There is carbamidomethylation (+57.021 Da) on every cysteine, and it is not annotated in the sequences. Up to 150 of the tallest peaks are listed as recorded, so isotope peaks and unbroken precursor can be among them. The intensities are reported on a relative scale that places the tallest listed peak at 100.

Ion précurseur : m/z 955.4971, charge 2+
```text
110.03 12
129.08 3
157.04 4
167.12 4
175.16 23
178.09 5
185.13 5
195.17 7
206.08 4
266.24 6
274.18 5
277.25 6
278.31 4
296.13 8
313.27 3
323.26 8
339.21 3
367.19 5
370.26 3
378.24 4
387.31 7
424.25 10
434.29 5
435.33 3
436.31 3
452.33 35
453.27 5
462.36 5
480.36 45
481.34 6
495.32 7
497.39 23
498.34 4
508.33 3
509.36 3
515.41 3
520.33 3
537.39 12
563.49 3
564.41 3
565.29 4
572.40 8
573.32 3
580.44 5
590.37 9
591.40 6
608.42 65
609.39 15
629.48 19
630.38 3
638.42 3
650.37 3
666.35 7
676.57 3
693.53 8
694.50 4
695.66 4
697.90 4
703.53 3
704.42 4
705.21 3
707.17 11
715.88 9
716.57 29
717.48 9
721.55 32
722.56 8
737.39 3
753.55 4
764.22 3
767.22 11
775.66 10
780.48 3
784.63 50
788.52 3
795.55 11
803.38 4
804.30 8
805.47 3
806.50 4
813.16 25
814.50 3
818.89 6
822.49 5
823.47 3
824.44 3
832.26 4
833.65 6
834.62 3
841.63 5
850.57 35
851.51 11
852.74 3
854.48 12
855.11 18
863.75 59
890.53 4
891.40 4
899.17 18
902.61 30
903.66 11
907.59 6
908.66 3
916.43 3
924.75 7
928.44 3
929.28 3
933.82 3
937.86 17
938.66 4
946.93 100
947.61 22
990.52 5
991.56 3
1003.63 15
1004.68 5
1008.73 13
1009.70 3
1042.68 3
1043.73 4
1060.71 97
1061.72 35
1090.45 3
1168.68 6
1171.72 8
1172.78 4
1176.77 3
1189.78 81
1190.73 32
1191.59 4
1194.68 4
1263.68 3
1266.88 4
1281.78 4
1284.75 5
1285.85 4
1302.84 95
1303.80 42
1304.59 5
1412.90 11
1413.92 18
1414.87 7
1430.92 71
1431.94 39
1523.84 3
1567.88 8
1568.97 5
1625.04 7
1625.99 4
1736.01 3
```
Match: LATGHQLEGTWSGGQLVR (confidence 99%)
Modified residues: none
Formula: C83H132N26O26
Calculated monoisotopic mass: 1908.9806 Da
Precursor error: -0.5 ppm
Cleavages seen: 16 of 17
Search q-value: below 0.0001
Source protein: Membrane occupation and recognition nexus protein MORN1 (MORN1, A0A125YJY8)
Taxon: Toxoplasma gondii
Neutral mass: 1908.980 Da
Order not fixed by the main ion series: L16-V17
Ions assigned: 946.93 [parent-H2O^2+]; 1060.71 [y10]; 1302.84 [y12]; 1189.78 [y11]; 1430.92 [y13]; 608.42 [b6]; 863.75 [y16^2+]; 784.63 [y14^2+]; 480.36 [b5]; 1303.80 [y12 iso1]; 1431.94 [y13 iso1]; 452.33 [a5]; 1061.72 [y10 iso1]; 850.57 [b8]; 721.55 [b7]; 1190.73 [y11 iso1]; 902.61 [y8]; 716.57 [y7]; 813.16 [y15^2+]; 175.16 [y1]; 497.39 [y4-H2O]; 629.48 [y6]; 1413.92 [y13-NH3]; 899.17 [y17^2+]; 1003.63 [y9]; 609.39 [b6 iso1]; 1008.73 [b10]; 110.03 [imm(H)]; 1412.90 [y13-H2O]; 903.66 [y8 iso1]; 851.51 [b8 iso1]; 707.17 [y13-H2O^2+]; 775.66 [y14-H2O^2+]; 590.37 [b6-H2O]; 715.88 [y13^2+]; 717.48 [y7 iso1]; 572.40 [y5]; 1171.72 [y11-H2O]; 693.53 [a7]; 722.56 [b7 iso1]; 1567.88 [y14]; 387.31 [y3]; 1414.87 [y13-NH3 iso1]; 1625.04 [y15]; 907.59 [b9]; 481.34 [b5 iso1]; 580.44 [a6]; 1004.68 [y9 iso1]; 1568.97 [y14 iso1]; 822.49 [a8]; 1284.75 [y12-H2O]; 462.36 [b5-H2O]; 1194.68 [b11]; 1625.99 [y15 iso1]; 1281.78 [b12]; 890.53 [b9-NH3]; 704.42 [b7-NH3]; 1043.73 [y10-NH3]; 1009.70 [b10 iso1]; 1176.77 [b11-H2O]; 515.41 [y4]; 703.53 [b7-H2O]; 1042.68 [y10-H2O]; 630.38 [y6 iso1]; 573.32 [y5 iso1]; 1263.68 [b12-H2O]; 1523.84 [b15]; 1736.01 [b17]; 908.66 [b9 iso1]

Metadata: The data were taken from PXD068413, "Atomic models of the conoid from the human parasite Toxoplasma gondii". The sample analysed here came from Toxoplasma gondii. Peptides were produced with trypsin as the protease. Spectrometer: Orbitrap Eclipse. Low-resolution MS/MS; allow 0.5 m/z on fragment masses.